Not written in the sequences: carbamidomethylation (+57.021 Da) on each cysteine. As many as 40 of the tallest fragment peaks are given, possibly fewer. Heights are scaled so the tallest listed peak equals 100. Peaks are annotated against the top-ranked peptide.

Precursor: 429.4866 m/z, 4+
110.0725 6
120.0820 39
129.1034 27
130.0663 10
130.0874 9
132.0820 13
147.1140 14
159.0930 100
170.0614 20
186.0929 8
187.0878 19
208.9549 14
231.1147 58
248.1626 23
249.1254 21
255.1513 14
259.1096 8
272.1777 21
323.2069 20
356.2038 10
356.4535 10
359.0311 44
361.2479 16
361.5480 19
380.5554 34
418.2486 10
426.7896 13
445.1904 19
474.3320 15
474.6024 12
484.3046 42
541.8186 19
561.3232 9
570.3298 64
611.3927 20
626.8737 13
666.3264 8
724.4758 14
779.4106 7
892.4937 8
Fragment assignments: 110.0725 [imm H]; 120.0820 [imm F]; 129.1034 [y1-H2O]; 130.0874 [y1-NH3]; 147.1140 [y1]; 159.0930 [imm W]; 248.1626 [y2]; 249.1254 [a2]; 259.1096 [b2-H2O]; 323.2069 [y8 3+]; 361.2479 [y3]; 361.5480 [y9 3+]; 380.5554 [y10 3+]; 418.2486 [y11 3+]; 426.7896 [y7 2+]; 445.1904 [b3-H2O]; 474.3320 [y4]; 484.3046 [y8 2+]; 541.8186 [y9 2+]; 561.3232 [y10-H2O 2+]; 570.3298 [y10 2+]; 611.3927 [y5]; 626.8737 [y11 2+]; 724.4758 [y6]
ID: EFWLGN(deam)DKIHLLTK
Probability: 99%
Modified residues: deamidation on N6
Formula: C81H123N19O22
Theoretical neutral mass: 1713.9090 Da
Taxon: Homo sapiens
Neutral mass: 1713.917 Da
Residues whose order the peaks leave open: E1-W3

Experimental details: Source organism: Homo sapiens. The protein sample was treated with trypsin for digestion. The method of fragmentation was HCD.